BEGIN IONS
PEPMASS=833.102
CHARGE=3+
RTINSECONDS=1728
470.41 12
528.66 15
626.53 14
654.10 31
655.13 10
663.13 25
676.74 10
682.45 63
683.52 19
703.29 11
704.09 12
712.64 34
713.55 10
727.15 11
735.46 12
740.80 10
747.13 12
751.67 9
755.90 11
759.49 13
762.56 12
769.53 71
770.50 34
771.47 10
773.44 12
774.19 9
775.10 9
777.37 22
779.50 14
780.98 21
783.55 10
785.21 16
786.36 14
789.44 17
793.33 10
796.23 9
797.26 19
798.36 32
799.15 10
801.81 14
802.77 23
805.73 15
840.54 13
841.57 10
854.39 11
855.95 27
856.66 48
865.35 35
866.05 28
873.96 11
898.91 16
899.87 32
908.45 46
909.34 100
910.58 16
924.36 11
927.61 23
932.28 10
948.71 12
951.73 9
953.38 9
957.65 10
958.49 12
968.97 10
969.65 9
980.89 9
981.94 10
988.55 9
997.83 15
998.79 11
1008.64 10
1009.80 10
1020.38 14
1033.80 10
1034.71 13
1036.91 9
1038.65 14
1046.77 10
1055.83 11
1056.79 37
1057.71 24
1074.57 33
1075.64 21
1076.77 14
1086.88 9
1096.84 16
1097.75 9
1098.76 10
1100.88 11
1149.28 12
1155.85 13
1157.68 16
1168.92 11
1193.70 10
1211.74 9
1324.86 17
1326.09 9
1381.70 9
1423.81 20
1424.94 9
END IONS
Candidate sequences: {"VTSVVFHPSQELVFSASPDATIR(+10.01)": "99%"}
Calculated mass: 2496.2888 Da | Matched intensity: 29% | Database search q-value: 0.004 | Precursor neutral mass: 2496.284 Da | Order taken from the database: V1-T2, S3-E11, P18-D19, A20-T21, I22-R23
Ions assigned: 470.41: y4, 654.10: b12-H2O(2+), 663.13: b12(2+), 682.45: y6, 683.52: y6 isotope, 712.64: b13(2+), 769.53: y7, 840.54: y8, 865.35: b16(2+), 908.45: b17(2+), 927.61: y9, 1074.57: y10, 1075.64: y10 isotope, 1100.88: b21(2+), 1149.28: y21(2+), 1193.70: b11-H2O, 1211.74: b11, 1423.81: b13, 1424.94: b13 isotope

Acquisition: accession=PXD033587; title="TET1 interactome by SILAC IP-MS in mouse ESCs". Taxonomy: Mus musculus. Conditions of this sample: material: embryonic stem cells; silac mix: empty vector IP (light) vs Tet1 FLAG IP (heavy). The proteins were cleaved with trypsin. Recorded with CID fragmentation (instrument: LTQ Orbitrap Velos). Fragment m/z values are accurate only to about 0.5.